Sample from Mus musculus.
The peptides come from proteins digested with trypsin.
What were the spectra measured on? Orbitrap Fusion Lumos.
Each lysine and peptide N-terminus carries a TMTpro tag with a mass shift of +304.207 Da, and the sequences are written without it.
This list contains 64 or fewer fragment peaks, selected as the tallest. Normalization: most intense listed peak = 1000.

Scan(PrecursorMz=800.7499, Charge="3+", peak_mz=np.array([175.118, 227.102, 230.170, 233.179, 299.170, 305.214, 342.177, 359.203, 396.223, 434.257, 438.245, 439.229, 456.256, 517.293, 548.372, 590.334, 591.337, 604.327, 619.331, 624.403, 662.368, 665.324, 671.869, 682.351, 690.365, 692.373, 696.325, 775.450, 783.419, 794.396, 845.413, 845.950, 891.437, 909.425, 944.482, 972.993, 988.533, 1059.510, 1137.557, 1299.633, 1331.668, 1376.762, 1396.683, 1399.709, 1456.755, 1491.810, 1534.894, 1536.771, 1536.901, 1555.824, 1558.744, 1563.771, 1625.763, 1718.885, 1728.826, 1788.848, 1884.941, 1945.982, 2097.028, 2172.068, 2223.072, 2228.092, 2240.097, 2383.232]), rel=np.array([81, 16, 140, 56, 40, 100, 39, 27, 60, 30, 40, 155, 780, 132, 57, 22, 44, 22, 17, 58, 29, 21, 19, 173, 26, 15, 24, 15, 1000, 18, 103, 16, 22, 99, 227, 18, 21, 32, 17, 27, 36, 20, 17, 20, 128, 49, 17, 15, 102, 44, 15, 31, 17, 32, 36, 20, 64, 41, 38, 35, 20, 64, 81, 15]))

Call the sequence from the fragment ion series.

With a charge of 3+, the precursor at m/z 800.7499 amounts to 2399.228 Da as a neutral molecule.

Starting from water plus a proton (19.018), the y series reads from the C-terminus:
y1 175.118: +156.100 = R
y3 359.203: +184.085 = a gap, perhaps P + S
y4 456.256: +97.053 = P
y6 682.351: +226.095 = a gap, perhaps E + P
y7 845.413: +163.062 = Y
y8 944.482: +99.069 = V
y9 1059.510: +115.028 = D
y10 1491.810: +432.300 = K(+304.21)
Step from the last y ion to MH+: 908.43 = a gap that this step does not resolve

b ladder, read from the N-terminal end, beginning with a proton (1.007):
b2 517.293: +516.286 = a gap, perhaps D + P, after taking off the terminal +304.21
b3 604.327: +87.034 = S
b4 794.396: +190.069 = W(+3.99)
b5 909.425: +115.029 = D
b7 1456.755: +547.330 = a gap, perhaps D + K(+304.21)
b8 1555.824: +99.069 = V
b9 1718.885: +163.061 = Y

From these steps alone: <gap 516.286>SW[+3.9949]DKDVY<gap 226.095>P<gap 184.085>R.

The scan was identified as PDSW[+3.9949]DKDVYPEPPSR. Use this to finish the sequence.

516.286 Da is [+304.2071]-PD, whose residues add up to 516.287.
226.095 Da is PE, whose residues add up to 226.095.
184.085 Da is PS, whose residues add up to 184.085.
Calculated mass 2399.225 Da; observed 2399.228 Da.

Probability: 90%
Peak labels: y1 175.118 | int. PE 227.102 | intact tag 305.214 | y3-NH3 342.177 | y3 359.203 | y4-H2O 438.245 | y4-NH3 439.229 | y4 456.256 | b2 517.293 | b3 604.327 | b6-H2O^2 662.368 | y6-NH3 665.324 | y6 682.351 | b4 794.396 | y7 845.413 | b5 909.425 | y8 944.482 | b11^2 972.993 | y9 1059.510 | b7 1456.755 | y10 1491.810 | b8 1555.824 | b9 1718.885